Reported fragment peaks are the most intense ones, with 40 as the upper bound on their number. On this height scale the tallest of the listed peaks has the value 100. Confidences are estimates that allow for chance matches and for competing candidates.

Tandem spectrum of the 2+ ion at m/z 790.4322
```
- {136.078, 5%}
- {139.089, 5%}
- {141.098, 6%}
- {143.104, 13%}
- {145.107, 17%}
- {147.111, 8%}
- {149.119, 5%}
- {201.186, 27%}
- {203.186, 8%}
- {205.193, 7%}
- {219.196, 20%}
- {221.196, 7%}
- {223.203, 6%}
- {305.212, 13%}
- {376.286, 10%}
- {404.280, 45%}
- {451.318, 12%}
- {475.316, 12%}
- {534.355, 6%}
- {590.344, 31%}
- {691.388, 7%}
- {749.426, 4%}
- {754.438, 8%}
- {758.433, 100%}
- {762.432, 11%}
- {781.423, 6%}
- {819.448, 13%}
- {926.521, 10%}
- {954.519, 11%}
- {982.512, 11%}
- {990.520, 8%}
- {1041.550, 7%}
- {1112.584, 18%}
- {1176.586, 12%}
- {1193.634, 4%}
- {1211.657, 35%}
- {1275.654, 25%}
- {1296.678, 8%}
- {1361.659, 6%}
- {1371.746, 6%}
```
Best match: [iTRAQ8plex]-VADTAGYM[Oxidation]K[iTRAQ8plex] (very high, 99%)
Modified residues: an iTRAQ 8-plex tag on the N-terminus, oxidation on M8 and an iTRAQ 8-plex tag on K9; Bond coverage: 8 of 8; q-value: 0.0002; Neutral mass: 1578.850 Da
Interpreted peaks:
  305.212 whole tag
  376.286 a1
  404.280 b1
  451.318 y1
  475.316 b2
  534.355 y2-CH4SO
  590.344 b3
  691.388 b4
  754.438 y4-CH4SO
  758.433 prec-CH4SO++
  762.432 b5
  781.423 prec-H2O++
  819.448 b6
  926.521 y6-CH4SO
  954.519 a7
  982.512 b7
  990.520 y6
  1041.550 y7-CH4SO
  1112.584 y8-CH4SO
  1176.586 y8

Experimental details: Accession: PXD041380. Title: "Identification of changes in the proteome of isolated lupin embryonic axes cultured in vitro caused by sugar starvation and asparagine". Species in the dataset: Lupinus albus and Lupinus mutabilis. The proteins underwent trypsin digestion. Analysis was carried out on Q Exactive.